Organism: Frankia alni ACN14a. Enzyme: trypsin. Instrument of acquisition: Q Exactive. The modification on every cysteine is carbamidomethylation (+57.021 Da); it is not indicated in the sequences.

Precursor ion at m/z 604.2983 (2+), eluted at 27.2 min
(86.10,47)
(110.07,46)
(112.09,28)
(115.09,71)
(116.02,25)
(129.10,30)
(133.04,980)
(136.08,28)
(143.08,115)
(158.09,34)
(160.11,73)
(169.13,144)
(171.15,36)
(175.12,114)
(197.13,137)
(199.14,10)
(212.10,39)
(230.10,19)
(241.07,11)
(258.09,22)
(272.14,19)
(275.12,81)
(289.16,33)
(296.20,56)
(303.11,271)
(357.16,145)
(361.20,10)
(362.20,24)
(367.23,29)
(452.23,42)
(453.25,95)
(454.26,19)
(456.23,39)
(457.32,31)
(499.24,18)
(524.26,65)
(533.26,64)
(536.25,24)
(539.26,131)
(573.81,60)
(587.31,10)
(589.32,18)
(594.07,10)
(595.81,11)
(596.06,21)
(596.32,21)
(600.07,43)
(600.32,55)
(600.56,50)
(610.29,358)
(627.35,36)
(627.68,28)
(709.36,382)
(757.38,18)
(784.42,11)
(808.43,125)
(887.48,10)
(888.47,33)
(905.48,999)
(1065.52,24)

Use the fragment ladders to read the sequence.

The precursor has m/z 604.2983 and charge 2+, which gives a neutral mass of 1206.582 Da.

For the y series, read from the C-terminus and start from water plus a proton (19.018):
y1 175.12: +156.10 = R
y ion 289.16: +114.04 = tentatively N, or G + G
y ion 452.23: +163.07 = Y
y ion 539.26: +87.03 = S
y ion 610.29: +71.03 = A
y ion 709.36: +99.07 = V
y ion 808.43: +99.07 = V
y ion 905.48: +97.05 = P
y ion 1065.52: +160.04 = C(+57.02)
Spacing between the final y ion and MH+: 142.07 = tentatively A + A

b series, read from the N-terminus, starting from a proton (1.007):
b2 143.08: +142.07 = tentatively A + A
b3 303.11: +160.03 = C(+57.02)
b5 499.24: +196.13 = possibly P + V

From these steps alone: {142.07}CPVVASY{114.04}R.

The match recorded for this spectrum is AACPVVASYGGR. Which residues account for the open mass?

- AA: calculated 142.074, observed 142.07
- GG: calculated 114.043, observed 114.04
Peptide mass: 1206.582 Da (calculated).

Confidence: high, 99%
Fragment assignments: y1 175.12, y3 289.16, y4 452.23, y5 539.26, y6 610.29, y7 709.36, y8 808.43, y9 905.48, y9++ 453.25, y10 1065.52, y10++ 533.26, b2 143.08, b3 303.11, b5 499.24, y1-NH3 158.09, y3-NH3 272.14, y9-H2O 887.48, y10-H2O++ 524.26, a2 115.09, a3 275.12, internal PV-CO 169.13, internal VV-CO 171.15, internal PV 197.13, internal VV 199.14, internal CP-CO 230.10, internal CP 258.09, internal PVV 296.20, internal CPV 357.16, internal PVVA 367.23, internal CPVV 456.23, immonium R-NH3 112.09, immonium C(cam) 133.04, immonium Y 136.08